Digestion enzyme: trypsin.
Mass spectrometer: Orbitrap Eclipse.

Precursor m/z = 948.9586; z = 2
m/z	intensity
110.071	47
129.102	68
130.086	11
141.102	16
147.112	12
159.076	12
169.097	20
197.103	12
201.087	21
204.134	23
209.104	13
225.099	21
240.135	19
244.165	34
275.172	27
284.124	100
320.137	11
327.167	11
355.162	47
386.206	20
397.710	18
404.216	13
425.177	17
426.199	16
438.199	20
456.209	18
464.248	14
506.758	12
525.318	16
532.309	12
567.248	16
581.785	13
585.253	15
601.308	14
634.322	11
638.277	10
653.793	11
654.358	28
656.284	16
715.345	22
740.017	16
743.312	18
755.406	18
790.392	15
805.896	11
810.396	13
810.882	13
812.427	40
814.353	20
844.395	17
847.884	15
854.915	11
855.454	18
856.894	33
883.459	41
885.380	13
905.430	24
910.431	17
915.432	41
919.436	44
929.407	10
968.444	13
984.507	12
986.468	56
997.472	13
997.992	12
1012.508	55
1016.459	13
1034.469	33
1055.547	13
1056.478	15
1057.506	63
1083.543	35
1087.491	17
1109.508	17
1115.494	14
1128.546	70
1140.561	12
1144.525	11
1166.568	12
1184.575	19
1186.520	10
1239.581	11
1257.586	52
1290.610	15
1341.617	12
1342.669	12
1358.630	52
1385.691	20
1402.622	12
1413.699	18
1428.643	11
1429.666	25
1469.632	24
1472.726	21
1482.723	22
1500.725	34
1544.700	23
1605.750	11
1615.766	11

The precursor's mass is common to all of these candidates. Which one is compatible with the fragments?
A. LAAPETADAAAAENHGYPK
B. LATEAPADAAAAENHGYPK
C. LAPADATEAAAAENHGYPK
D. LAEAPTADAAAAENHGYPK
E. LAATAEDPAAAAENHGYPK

C, LAPADATEAAAAENHGYPK. Number of matched b and y ions: 13 for A, 13 for B, 15 for C, 12 for D and 11 for E.

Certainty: near certain
Peak annotations:
  110.07 immonium H
  129.10 y1-H2O
  130.09 y1-NH3
  147.11 y1
  240.14 internal APA
  244.17 y2
  284.12 internal PAD
  355.16 internal APAD
  456.21 internal PADAT
  464.25 y4
  585.25 internal PADATE
  601.31 y5
  715.35 y6
  844.40 y7
  847.88 y17-H2O^2
  856.89 y17^2
  915.43 y8
  986.47 y9
  1057.51 y10
  1128.55 y11
  1239.58 y12-H2O
  1257.59 y12
  1341.62 y13-NH3
  1358.63 y13
  1429.67 y14
  1544.70 y15